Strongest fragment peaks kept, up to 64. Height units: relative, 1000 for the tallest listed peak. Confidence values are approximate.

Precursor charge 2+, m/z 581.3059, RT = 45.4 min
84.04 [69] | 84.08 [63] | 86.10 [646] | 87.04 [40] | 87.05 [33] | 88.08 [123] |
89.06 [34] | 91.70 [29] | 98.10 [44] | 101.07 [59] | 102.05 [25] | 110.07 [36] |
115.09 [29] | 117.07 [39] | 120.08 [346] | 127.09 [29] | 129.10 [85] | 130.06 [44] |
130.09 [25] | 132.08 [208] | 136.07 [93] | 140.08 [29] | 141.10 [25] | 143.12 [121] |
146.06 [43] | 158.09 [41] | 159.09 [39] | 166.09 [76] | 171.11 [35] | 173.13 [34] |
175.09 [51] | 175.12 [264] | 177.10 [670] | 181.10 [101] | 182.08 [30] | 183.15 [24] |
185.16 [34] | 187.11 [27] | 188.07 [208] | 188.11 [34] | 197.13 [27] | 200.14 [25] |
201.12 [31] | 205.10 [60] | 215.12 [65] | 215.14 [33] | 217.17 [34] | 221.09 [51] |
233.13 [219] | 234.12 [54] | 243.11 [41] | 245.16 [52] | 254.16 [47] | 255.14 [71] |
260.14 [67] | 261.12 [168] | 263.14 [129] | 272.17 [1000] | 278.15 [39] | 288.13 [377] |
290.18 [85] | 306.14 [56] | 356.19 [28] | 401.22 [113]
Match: (+57.02)-FTLVAWDPR
Confidence: 0.85
Other contenders: none in contention
PTMs: carbamidomethylation on the N-terminus; Monoisotopic mass: 1160.5978 Da; Precursor mass error: -0.5 ppm; Explained intensity: 58%; Backbone bonds with an ion: 4 of 8; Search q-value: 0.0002; Observed mass: 1160.597 Da; Order taken from the database: L3-D7
Interpreted peaks: 272.17: y_2, 177.10: a_1, 86.10: immonium L/I, 288.13: b_2-H2O, 120.08: immonium F, 175.12: y_1, 143.12: internal VA-CO, 401.22: b_3-H2O, 255.14: y_2-NH3, 205.10: b_1, 306.14: b_2, 254.16: y_2-H2O, 158.09: y_1-NH3, 159.09: immonium W, 278.15: a_2, 171.11: internal VA, 215.14: internal TL, 197.13: internal TL-H2O

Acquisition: The digest was prepared with trypsin. Fragment ions were generated by HCD.